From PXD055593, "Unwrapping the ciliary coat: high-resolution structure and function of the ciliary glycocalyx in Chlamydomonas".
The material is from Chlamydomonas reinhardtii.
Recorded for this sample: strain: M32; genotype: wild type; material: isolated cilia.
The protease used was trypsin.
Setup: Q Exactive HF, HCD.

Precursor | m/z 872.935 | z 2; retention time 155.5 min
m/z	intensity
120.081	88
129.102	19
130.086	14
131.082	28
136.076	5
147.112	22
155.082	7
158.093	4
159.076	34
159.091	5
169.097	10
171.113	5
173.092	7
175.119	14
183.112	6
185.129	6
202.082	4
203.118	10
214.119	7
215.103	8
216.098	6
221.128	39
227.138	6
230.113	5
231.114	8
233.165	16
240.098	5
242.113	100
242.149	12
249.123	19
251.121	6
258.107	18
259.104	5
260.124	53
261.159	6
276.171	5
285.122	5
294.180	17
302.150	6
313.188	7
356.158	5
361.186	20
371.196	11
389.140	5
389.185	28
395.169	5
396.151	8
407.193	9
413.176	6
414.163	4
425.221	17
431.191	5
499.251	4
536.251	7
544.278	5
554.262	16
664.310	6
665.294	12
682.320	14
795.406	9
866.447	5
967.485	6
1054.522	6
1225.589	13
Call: SATFIGNSTAIQEMFK [99%]
Modified residues: none; Calculated monoisotopic mass: 1743.8502 Da; Species: Chlamydomonas reinhardtii; Specificity: one end was not made by the enzyme
Fragment matches:
- 242.113: b3-H2O
- 120.081: immonium F
- 260.124: b3
- 221.128: internal-TF-CO
- 159.076: b2
- 389.185: b4-H2O
- 131.082: a2
- 147.112: y1
- 249.123: internal-TF
- 129.102: y1-H2O
- 258.107: internal-QE
- 425.221: y3
- 294.180: y2
- 554.262: y4
- 233.165: internal-FI-CO
- 130.086: y1-NH3
- 682.320: y5
- 1225.589: y11
- 242.149: internal-IQ
- 665.294: y5-NH3
- 407.193: b4
- 795.406: y6
- 231.114: internal-TF-H2O
- 155.082: internal-AT-H2O
- 536.251: y4-H2O
- 173.092: internal-AT
- 313.188: internal-AIQ
- 967.485: y8
- 261.159: internal-FI
- 664.310: y5-H2O
- 1054.522: y9
- 185.129: internal-AI
- 259.104: internal-GNS
- 171.113: internal-IG
- 276.171: y2-H2O
- 240.098: internal-QE-H2O
- 866.447: y7
- 230.113: internal-QE-CO
- 202.082: internal-NS